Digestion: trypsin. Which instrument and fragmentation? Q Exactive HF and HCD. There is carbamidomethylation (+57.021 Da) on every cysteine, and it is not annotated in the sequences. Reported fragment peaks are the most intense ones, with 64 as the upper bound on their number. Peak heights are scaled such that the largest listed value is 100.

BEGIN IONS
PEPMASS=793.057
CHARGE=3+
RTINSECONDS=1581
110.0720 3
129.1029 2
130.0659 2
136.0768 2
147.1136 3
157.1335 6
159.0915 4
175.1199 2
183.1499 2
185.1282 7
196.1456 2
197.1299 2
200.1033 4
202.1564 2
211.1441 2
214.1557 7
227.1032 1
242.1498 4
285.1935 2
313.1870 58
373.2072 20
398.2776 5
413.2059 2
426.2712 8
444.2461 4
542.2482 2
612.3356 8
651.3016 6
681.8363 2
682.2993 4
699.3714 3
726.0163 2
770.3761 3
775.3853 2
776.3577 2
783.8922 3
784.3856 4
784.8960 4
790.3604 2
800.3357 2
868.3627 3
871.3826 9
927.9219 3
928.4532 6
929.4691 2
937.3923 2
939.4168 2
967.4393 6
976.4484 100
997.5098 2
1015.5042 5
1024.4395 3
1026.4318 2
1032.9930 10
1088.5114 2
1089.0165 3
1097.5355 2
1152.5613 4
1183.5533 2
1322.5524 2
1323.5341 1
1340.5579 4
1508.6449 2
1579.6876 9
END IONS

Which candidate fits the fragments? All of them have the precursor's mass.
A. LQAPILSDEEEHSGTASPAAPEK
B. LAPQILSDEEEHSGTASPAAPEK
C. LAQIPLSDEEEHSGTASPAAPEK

C fits best.

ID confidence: very strong, 99%
Fragment annotation: 976.4484 = y19^2; 313.1870 = b3; 373.2072 = y3; 1032.9930 = y20^2; 871.3826 = y17^2; 612.3356 = y6; 426.2712 = b4; 185.1282 = b2; 214.1557 = QI-28 internal; 967.4393 = y19-18^2; 157.1335 = a2; 398.2776 = a4; 1015.5042 = y11; 200.1033 = AQ internal; 1152.5613 = y12; 242.1498 = QI internal; 444.2461 = y4; 1089.0165 = y21-17^2 M+1; 927.9219 = y18^2; 699.3714 = y7; 147.1136 = y1; 110.0720 = Imm-H; 130.0659 = y2-17^2; 183.1499 = IP-28 internal; 285.1935 = a3; 413.2059 = PLSD internal; 542.2482 = PLSDE internal; 129.1029 = y1-18; 211.1441 = IP internal; 681.8363 = b12^2; 1088.5114 = y21-17^2; 227.1032 = PE internal